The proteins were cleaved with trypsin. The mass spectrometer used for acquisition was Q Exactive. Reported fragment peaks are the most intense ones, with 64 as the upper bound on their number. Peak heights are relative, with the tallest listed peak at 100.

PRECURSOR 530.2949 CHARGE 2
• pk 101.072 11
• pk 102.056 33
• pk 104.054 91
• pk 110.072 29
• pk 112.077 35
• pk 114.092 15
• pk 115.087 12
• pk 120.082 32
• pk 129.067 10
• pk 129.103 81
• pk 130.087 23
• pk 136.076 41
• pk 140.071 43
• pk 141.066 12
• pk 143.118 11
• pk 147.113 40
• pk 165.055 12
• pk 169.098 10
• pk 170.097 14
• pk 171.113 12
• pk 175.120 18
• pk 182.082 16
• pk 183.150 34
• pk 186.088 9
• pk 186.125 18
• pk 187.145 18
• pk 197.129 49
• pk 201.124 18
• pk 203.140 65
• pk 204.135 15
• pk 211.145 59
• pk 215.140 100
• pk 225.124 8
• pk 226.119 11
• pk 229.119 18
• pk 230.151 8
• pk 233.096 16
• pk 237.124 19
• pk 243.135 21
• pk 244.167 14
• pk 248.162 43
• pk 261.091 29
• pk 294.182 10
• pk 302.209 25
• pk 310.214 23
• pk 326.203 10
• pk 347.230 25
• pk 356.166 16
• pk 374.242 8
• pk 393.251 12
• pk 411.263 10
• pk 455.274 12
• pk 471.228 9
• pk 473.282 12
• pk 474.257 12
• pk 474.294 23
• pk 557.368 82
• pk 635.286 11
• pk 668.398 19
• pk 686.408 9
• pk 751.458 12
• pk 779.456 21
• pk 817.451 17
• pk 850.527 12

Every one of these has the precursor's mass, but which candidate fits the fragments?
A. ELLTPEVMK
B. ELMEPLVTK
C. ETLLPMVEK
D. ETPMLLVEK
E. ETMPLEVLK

B = ELMEPLVTK. In terms of matched b and y ions, the counts are 3 for A, 7 for B, 1 for C, 1 for D and 1 for E.

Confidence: 99%
Annotation: a1 = 102.06, immonium M = 104.05, y1-H2O = 129.10, y1-NH3 = 130.09, y1 = 147.11, a2 = 215.14, b2-H2O = 225.12, y2-H2O = 230.15, b2 = 243.14, y2 = 248.16, int. PLV = 310.21, y3 = 347.23, b3-H2O = 356.17, int. PLVT = 411.26, int. LMEP = 471.23, y5 = 557.37, y6-H2O = 668.40, y6 = 686.41, y7 = 817.45